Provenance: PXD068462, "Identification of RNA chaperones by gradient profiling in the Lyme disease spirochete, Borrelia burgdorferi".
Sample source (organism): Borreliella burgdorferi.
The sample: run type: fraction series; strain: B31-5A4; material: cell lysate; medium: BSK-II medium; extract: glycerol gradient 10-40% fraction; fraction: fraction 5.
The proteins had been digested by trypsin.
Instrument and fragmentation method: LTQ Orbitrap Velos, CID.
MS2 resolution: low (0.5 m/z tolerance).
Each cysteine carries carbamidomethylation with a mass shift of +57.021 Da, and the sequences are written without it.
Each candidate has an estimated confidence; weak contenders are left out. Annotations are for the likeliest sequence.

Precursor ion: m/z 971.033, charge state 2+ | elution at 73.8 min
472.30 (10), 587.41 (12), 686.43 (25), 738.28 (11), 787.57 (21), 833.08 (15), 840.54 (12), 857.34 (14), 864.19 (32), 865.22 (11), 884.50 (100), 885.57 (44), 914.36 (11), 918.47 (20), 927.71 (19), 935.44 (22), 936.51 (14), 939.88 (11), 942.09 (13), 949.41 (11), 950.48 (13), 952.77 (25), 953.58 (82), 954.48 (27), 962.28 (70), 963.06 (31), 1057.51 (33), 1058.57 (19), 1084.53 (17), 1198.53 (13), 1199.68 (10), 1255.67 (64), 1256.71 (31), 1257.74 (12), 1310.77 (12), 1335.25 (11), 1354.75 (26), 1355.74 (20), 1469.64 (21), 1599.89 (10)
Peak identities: 787.57 is y7 | 884.50 is y8 +P | 1084.53 is y10 +LS | 1198.53 is y11 +N | 1255.67 is y12 +G | 1354.75 is y13 +V | 1469.64 is y14 +D | 864.19 is y16²⁺ +KE | 914.36 is y17²⁺ +T | 472.30 is b4 | 587.41 is b5 +D | 686.43 is b6 +V | 857.34 is b8 +GN | 1057.51 is b10 +LS | 1310.77 is b13 +PGV | 840.54 is b8-NH3 | 962.28 is precursor-H2O²⁺ | 885.57 is y8 M+1 | 1058.57 is b10 M+1 | 1199.68 is y11 M+1 | 1256.71 is y12 M+1 | 1355.74 is y13 M+1
Call: ITKEDVGNLSPGVEEILK (0.99)
Modified residues: none | Chemical formula: C85H145N21O30 | Monoisotopic mass: 1940.0466 Da | Bond coverage: 10 of 17 | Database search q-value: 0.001